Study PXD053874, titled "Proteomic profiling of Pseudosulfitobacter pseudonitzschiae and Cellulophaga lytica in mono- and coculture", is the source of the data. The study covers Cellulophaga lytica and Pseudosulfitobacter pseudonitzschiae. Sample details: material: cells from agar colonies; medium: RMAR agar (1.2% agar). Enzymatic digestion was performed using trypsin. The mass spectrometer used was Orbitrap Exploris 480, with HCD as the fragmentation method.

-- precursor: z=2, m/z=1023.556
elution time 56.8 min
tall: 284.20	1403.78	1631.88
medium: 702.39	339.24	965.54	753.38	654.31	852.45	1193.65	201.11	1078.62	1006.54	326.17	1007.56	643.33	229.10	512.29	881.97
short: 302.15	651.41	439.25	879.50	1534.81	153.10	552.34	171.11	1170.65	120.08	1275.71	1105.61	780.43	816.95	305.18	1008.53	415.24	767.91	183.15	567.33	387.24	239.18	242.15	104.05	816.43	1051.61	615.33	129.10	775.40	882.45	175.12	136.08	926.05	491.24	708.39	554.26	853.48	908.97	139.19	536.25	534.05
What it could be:
* IGLMPMPLDILVVYADGTK | secure
Chemical formula: C94H156N20O26S2
Calculated mass: 2045.0941 Da
Explained intensity: 73%
Cleavages seen: 13 of 18
Protein match: Peptidase M1 membrane alanine aminopeptidase (Celly_1304, F0RH91)
Species: Cellulophaga lytica
Observed mass: 2045.097 Da
Stretches of unproven order: I1-G2, P7-L8, A15-D16, G17-K19
Marked peaks: 284.20: b3, 1403.78: y13, 1631.88: y15, 702.39: y13^2+, 965.54: y9, 753.38: y7, 654.31: y6, 852.45: y8, 1193.65: y11, 201.11: internal MP-28, 1078.62: y10, 326.17: internal PLD, 643.33: b6, 229.10: internal MP, 512.29: b5, 881.97: y16^2+, 302.15: internal GLM, 651.41: internal PLDILV, 1534.81: y14, 153.10: b2-18, 552.34: internal PLDIL, 171.11: b2, 1275.71: b12-18, 305.18: y3, 415.24: b4, 767.91: y14^2+, 387.24: a4, 104.05: immonium M, 816.43: y15^2+, 129.10: y1-18, 136.08: immonium Y, 491.24: y5, 554.26: internal PMPLD, 853.48: b8